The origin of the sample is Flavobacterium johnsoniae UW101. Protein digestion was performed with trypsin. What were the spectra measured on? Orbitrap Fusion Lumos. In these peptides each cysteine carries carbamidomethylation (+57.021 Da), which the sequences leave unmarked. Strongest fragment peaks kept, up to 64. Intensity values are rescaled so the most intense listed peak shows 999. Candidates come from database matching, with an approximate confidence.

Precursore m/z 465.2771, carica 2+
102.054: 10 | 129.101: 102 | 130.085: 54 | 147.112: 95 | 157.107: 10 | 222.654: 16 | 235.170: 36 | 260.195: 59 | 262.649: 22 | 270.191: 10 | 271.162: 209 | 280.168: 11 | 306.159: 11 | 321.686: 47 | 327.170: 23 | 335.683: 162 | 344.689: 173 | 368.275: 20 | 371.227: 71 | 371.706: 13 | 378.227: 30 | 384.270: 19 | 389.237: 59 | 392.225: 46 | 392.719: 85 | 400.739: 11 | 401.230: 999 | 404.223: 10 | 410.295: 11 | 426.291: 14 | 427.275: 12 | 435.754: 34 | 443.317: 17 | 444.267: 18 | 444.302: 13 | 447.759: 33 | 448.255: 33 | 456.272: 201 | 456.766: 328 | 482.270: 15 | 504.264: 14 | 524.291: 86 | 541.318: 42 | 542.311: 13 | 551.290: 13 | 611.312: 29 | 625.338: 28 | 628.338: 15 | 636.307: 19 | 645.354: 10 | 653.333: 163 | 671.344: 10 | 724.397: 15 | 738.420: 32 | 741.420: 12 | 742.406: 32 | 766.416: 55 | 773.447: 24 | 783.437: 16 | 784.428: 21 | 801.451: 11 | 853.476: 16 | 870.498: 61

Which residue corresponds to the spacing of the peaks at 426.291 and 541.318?
The match is aspartate (D): gap 115.027, residue mass 115.027.

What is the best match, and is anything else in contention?
RLRDELK
Certainty: 99%

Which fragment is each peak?
102.054 (imm E), 129.101 (y(1)-H2O), 130.085 (y(1)-NH3), 147.112 (y(1)), 260.195 (y(2)), 262.649 (b(4)-NH3²⁺), 270.191 (b(2)), 271.162 (b(4)²⁺), 327.170 (b(5)-NH3²⁺), 335.683 (b(5)²⁺), 371.227 (y(3)-H2O), 389.237 (y(3)), 392.225 (b(6)²⁺), 426.291 (b(3)), 456.272 (p-H2O²⁺), 456.766 (p-NH3²⁺), 504.264 (y(4)), 524.291 (b(4)-NH3), 541.318 (b(4)), 653.333 (b(5)-NH3), 766.416 (b(6)-NH3), 773.447 (y(6)), 783.437 (b(6))